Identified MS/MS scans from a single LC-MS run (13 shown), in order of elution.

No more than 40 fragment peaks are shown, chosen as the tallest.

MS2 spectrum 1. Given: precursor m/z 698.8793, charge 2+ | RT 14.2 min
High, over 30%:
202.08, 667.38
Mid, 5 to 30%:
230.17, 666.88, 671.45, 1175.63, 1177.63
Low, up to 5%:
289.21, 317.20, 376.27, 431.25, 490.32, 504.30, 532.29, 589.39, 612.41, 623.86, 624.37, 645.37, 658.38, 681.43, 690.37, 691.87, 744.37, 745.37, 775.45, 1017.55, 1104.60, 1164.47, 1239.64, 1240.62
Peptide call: (tmt)-SGGTM(ox)EVGGK(tmt)
Posterior probability: 90%
Precursor mass error: +0.5 ppm
Explained intensity: 17%
Precursor neutral mass: 1395.744 Da
Residues whose order the peaks leave open: M5-E6
Labelled peaks: 230.17: whole tag | 289.21: a1 | 317.20: b1 | 376.27: y1 | 431.25: b3 | 490.32: y3 | 504.30: a4 | 532.29: b4 | 589.39: y4 | 666.88: precursor-CH4SO++ | 690.37: precursor-NH3++

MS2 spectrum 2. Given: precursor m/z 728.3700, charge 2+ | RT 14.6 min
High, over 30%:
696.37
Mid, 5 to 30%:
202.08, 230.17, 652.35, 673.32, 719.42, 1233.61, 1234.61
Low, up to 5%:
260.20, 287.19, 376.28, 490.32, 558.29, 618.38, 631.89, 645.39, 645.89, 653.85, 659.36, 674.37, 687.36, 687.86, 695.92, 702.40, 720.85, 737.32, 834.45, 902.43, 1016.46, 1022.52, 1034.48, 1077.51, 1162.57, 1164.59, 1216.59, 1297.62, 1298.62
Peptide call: (tmt)-GM(ox)GMDTQNK(tmt)
Posterior probability: 85%
Precursor mass error: -0.6 ppm
Explained intensity: 64%
Precursor neutral mass: 1454.725 Da
Residues whose order the peaks leave open: G3-M4
Labelled peaks: 230.17: whole tag | 287.19: b1 | 376.28: y1 | 490.32: y2 | 558.29: b4-CH4SO | 618.38: y3 | 673.32: b5-CH4SO | 696.37: precursor-CH4SO++ | 702.40: y4-NH3 | 719.42: y4 | 737.32: b5 | 834.45: y5 | 902.43: b7-CH4SO | 1016.46: b8-CH4SO | 1022.52: y7

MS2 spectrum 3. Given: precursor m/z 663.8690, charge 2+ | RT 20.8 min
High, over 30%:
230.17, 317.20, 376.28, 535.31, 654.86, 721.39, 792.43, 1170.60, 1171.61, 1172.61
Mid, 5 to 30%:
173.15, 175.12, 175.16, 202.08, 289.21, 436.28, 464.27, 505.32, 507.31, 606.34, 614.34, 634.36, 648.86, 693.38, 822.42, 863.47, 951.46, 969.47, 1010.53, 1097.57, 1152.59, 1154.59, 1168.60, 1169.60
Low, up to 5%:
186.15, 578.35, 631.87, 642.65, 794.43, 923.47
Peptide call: (tmt)-SFAASEEK(tmt)
Posterior probability: 99%
Precursor mass error: +0.1 ppm
Explained intensity: 55%
Precursor neutral mass: 1325.723 Da
Residues whose order the peaks leave open: none
Labelled peaks: 230.17: whole tag | 289.21: a1 | 317.20: b1 | 376.28: y1 | 436.28: a2 | 464.27: b2 | 505.32: y2 | 507.31: a3 | 535.31: b3 | 578.35: a4 | 606.34: b4 | 634.36: y3 | 654.86: precursor-H2O++ | 693.38: b5 | 721.39: y4 | 792.43: y5 | 794.43: a6 | 822.42: b6 | 863.47: y6 | 923.47: a7 | 951.46: b7 | 1010.53: y7

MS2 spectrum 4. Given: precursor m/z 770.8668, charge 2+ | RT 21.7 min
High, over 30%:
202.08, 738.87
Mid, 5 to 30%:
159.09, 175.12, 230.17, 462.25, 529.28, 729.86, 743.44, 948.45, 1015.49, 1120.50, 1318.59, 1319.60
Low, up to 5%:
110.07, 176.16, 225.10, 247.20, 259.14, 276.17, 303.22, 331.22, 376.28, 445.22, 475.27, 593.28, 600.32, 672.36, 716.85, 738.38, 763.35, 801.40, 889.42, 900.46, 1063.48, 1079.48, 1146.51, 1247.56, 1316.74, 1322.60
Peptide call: (tmt)-TM(ox)DASNVDWTR
Posterior probability: 99%
Precursor mass error: -0.0 ppm
Explained intensity: 67%
Precursor neutral mass: 1539.719 Da
Residues whose order the peaks leave open: A4-D8
Labelled peaks: 159.09: imm(W) | 175.12: y1 | 230.17: whole tag | 259.14: y2-NH3 | 276.17: y2 | 303.22: a1 | 331.22: b1 | 445.22: y3-NH3 | 462.25: y3 | 529.28: b3-CH4SO | 593.28: b3 | 600.32: b4-CH4SO | 738.87: precursor-CH4SO++ | 801.40: b6-CH4SO | 900.46: b7-CH4SO | 948.45: y8 | 1015.49: b8-CH4SO | 1063.48: y9 | 1079.48: b8 | 1146.51: y10-CH4SO | 1247.56: b9-H2O

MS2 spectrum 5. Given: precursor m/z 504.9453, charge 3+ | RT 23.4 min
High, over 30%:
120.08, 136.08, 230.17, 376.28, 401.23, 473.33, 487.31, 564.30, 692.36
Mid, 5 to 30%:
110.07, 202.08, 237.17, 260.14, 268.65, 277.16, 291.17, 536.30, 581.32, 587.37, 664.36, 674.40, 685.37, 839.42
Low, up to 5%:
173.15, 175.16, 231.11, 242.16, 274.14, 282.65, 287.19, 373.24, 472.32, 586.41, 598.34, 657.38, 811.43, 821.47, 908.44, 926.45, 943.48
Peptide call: (tmt)-GNYQFSNPK(tmt)
Posterior probability: 99%
Precursor mass error: +0.2 ppm
Explained intensity: 73%
Precursor neutral mass: 1511.814 Da
Residues whose order the peaks leave open: none
Labelled peaks: 120.08: imm(F) | 136.08: imm(Y) | 230.17: whole tag | 237.17: y2++ | 287.19: b1 | 373.24: a2 | 376.28: y1 | 401.23: b2 | 473.33: y2 | 536.30: a3 | 564.30: b3 | 587.37: y3 | 657.38: y4-NH3 | 664.36: a4 | 674.40: y4 | 692.36: b4 | 811.43: a5 | 821.47: y5 | 839.42: b5 | 908.44: b6-H2O | 926.45: b6

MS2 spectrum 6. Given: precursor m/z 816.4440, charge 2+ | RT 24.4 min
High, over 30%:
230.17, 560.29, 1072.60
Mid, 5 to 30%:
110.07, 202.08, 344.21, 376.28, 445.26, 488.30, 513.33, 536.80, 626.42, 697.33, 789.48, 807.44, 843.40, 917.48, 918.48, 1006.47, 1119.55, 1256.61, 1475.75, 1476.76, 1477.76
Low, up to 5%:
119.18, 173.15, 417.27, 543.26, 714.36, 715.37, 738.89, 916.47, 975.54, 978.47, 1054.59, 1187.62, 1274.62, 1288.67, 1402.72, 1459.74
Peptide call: (tmt)-NTDPGEYLHK(tmt)
Posterior probability: 99%
Precursor mass error: +0.8 ppm
Explained intensity: 79%
Precursor neutral mass: 1630.873 Da
Residues whose order the peaks leave open: none
Labelled peaks: 110.07: imm(H) | 230.17: whole tag | 344.21: b1 | 376.28: y1 | 417.27: a2 | 445.26: b2 | 513.33: y2 | 536.80: y7++ | 543.26: b3-NH3 | 560.29: b3 | 626.42: y3 | 697.33: b5-NH3 | 714.36: b5 | 789.48: y4 | 807.44: precursor-H2O++ | 843.40: b6 | 975.54: y6 | 978.47: a7 | 1006.47: b7 | 1054.59: y7-H2O | 1072.60: y7 | 1119.55: b8 | 1187.62: y8 | 1256.61: b9 | 1288.67: y9

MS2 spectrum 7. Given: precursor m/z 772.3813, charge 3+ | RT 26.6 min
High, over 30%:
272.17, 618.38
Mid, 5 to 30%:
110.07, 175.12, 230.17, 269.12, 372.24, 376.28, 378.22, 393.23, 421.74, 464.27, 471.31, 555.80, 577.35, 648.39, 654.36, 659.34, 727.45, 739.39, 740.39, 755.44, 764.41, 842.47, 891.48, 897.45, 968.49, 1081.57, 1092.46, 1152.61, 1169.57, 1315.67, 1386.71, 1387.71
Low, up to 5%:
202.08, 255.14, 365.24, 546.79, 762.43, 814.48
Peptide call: (tmt)-AAVFHSPGNITC(cam)DTVEDPR
Posterior probability: 99%
Precursor mass error: +0.3 ppm
Explained intensity: 61%
Precursor neutral mass: 2314.122 Da
Residues whose order the peaks leave open: A1-A2, P7-N9, T11-D17
Labelled peaks: 110.07: imm(H) | 175.12: y1 | 230.17: whole tag | 255.14: y2-NH3 | 269.12: int PGN | 272.17: y2 | 372.24: b2 | 378.22: b5++ | 421.74: b6++ | 471.31: b3 | 546.79: b9-H2O++ | 555.80: b9++ | 618.38: b4 | 727.45: a5 | 755.44: b5 | 814.48: a6 | 842.47: b6 | 1092.46: y9

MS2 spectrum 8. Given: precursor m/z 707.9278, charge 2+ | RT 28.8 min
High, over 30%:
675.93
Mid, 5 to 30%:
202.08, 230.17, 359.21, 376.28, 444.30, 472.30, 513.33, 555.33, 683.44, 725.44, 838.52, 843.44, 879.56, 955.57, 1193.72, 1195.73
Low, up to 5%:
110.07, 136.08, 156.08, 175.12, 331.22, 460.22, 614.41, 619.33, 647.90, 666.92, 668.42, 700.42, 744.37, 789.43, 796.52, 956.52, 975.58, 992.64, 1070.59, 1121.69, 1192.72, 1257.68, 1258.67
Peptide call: (tmt)-EIM(ox)IGIHK(tmt)
Posterior probability: 99%
Precursor mass error: -0.6 ppm
Explained intensity: 72%
Precursor neutral mass: 1413.841 Da
Residues whose order the peaks leave open: none
Labelled peaks: 110.07: imm(H) | 230.17: whole tag | 331.22: a1 | 359.21: b1 | 376.28: y1 | 444.30: a2 | 472.30: b2 | 513.33: y2 | 555.33: b3-CH4SO | 619.33: b3 | 668.42: b4-CH4SO | 675.93: precursor-CH4SO++ | 683.44: y4 | 725.44: b5-CH4SO | 789.43: b5 | 796.52: y5 | 838.52: b6-CH4SO | 879.56: y6-CH4SO | 975.58: b7-CH4SO | 992.64: y7-CH4SO

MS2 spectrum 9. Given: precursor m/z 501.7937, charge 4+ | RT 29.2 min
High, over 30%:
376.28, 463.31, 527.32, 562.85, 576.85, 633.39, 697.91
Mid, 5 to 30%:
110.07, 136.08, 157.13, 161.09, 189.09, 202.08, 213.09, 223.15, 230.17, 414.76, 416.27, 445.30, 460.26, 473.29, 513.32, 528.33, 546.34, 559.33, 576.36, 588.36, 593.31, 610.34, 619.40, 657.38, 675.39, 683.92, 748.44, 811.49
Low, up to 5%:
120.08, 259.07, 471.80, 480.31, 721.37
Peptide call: (tmt)-TEVLRPQVLEM(ox)SK(tmt)
Posterior probability: 99%
Precursor mass error: -1.7 ppm
Explained intensity: 60%
Precursor neutral mass: 2003.146 Da
Residues whose order the peaks leave open: T1-E2, L4-R5, P6-Q7
Labelled peaks: 223.15: y2-H2O++ | 230.17: whole tag | 376.28: y1 | 414.76: b5++ | 445.30: y2-H2O | 460.26: b2 | 463.31: y2 | 527.32: b7++ | 546.34: y3-CH4SO | 559.33: b3 | 576.85: b8++ | 610.34: y3 | 633.39: b9++ | 675.39: y4-CH4SO | 697.91: b10++ | 721.37: y4-H2O | 811.49: b5-NH3

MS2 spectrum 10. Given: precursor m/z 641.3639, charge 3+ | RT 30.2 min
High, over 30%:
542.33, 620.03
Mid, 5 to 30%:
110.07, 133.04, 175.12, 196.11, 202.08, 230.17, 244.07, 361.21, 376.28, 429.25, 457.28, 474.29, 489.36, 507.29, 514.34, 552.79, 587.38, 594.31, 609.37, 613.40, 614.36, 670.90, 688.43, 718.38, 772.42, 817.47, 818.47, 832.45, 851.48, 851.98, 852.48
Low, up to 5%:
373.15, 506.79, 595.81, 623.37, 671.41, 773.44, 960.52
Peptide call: (tmt)-M(ox)K(tmt)NELSNLITER
Posterior probability: 90%
Precursor mass error: -0.5 ppm
Explained intensity: 29%
Precursor neutral mass: 1921.070 Da
Residues whose order the peaks leave open: K2-L5, S6-E11
Labelled peaks: 175.12: y1 | 230.17: whole tag | 614.36: y5-NH3 | 620.03: precursor-CH4SO+++ | 773.44: y11++ | 832.45: y7 | 960.52: b4-NH3

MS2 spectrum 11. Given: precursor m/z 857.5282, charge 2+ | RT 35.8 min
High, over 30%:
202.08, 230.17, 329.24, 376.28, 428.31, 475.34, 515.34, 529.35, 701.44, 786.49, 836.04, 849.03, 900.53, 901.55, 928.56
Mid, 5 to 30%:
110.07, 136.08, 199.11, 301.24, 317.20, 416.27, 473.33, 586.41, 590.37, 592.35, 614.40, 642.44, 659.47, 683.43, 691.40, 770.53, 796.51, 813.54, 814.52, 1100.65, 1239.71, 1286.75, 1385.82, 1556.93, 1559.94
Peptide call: (tmt)-VVSVSINPVDVK(tmt)
Posterior probability: 99%
Precursor mass error: -1.4 ppm
Explained intensity: 63%
Precursor neutral mass: 1713.042 Da
Residues whose order the peaks leave open: P8-V9
Labelled peaks: 230.17: whole tag | 301.24: a1 | 329.24: b1 | 376.28: y1 | 428.31: b2 | 475.34: y2 | 515.34: b3 | 586.41: a4 | 590.37: y3 | 614.40: b4 | 683.43: b5-H2O | 701.44: b5 | 786.49: y5 | 796.51: b6-H2O | 814.52: b6 | 900.53: y6 | 928.56: b7 | 1100.65: y8 | 1239.71: b10 | 1286.75: y10 | 1385.82: y11

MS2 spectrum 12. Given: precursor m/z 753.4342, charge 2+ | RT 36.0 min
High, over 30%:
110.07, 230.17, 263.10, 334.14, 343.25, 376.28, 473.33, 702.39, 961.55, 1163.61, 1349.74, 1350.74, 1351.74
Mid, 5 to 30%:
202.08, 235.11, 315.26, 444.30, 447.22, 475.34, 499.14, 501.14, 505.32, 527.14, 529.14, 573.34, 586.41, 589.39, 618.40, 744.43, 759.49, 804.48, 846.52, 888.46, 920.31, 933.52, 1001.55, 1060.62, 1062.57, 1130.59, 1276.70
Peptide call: (tmt)-ITEEWLEK(tmt)
Posterior probability: 99%
Precursor mass error: -0.3 ppm
Explained intensity: 45%
Precursor neutral mass: 1504.854 Da
Residues whose order the peaks leave open: none
Labelled peaks: 230.17: whole tag | 315.26: a1 | 343.25: b1 | 376.28: y1 | 444.30: b2 | 505.32: y2 | 573.34: b3 | 618.40: y3 | 702.39: b4 | 744.43: precursor-H2O++ | 804.48: y4 | 888.46: b5 | 933.52: y5 | 1001.55: b6 | 1062.57: y6 | 1130.59: b7 | 1163.61: y7

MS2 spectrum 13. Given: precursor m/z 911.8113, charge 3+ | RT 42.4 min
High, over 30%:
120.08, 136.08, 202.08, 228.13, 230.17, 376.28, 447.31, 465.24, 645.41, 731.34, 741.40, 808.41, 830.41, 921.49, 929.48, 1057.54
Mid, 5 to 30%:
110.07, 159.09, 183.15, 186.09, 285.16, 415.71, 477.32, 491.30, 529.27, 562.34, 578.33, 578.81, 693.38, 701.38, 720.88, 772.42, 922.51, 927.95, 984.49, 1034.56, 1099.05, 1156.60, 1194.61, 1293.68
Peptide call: (tmt)-AEEGDVVQVGQVVC(cam)LIDMDAK(tmt)
Posterior probability: 99%
Precursor mass error: -0.4 ppm
Explained intensity: 56%
Precursor neutral mass: 2732.412 Da
Residues whose order the peaks leave open: A1-D5, G10-V12, C14-L15
Labelled peaks: 186.09: int GQ | 228.13: int VQ | 230.17: whole tag | 285.16: int QVG | 376.28: y1 | 447.31: y2 | 562.34: y3 | 693.38: y4 | 731.34: b5 | 808.41: y5 | 830.41: b6 | 921.49: y6 | 929.48: b7 | 1057.54: b8 | 1156.60: b9 | 1194.61: y8 | 1293.68: y9

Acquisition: Source organism: Chryseobacterium sp. P567. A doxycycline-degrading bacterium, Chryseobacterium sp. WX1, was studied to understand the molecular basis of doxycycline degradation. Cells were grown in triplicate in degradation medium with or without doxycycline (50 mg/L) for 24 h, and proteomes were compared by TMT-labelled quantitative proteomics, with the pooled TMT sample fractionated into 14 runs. Experimental condition: strain: WX1; material: cells; time: 24 h; medium: doxycycline degradation medium. Digestion was done with trypsin. Fragmentation by HCD; spectra measured on Orbitrap Exploris 480.